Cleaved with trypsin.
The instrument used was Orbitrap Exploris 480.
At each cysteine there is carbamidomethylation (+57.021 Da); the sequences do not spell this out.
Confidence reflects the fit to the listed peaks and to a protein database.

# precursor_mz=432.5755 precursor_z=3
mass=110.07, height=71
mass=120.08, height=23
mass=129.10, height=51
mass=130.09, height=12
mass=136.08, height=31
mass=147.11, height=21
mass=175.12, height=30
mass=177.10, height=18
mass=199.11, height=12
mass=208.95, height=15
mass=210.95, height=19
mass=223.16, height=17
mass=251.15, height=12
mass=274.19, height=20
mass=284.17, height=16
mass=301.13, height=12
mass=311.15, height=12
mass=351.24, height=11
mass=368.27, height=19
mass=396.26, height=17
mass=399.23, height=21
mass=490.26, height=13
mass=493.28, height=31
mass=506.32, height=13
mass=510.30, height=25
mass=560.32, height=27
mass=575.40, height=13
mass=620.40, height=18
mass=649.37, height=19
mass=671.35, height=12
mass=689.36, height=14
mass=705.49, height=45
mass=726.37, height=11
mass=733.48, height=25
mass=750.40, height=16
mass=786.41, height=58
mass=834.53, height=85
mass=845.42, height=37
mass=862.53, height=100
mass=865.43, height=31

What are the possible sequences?
KGPINPELYHK, 99%

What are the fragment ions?
147.11 y1; 284.17 y2; 560.32 y4; 689.36 y5; 786.41 y6; 396.26 b4; 510.30 b5; 129.10 y1-H2O; 130.09 y1-NH3; 671.35 y5-H2O; 493.28 b5-NH3; 368.27 a4; 110.07 H immonium; 136.08 Y immonium

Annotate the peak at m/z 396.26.
The ion b4 accounts for m/z 396.26: the first 4 residues (KGPI), charge 1+.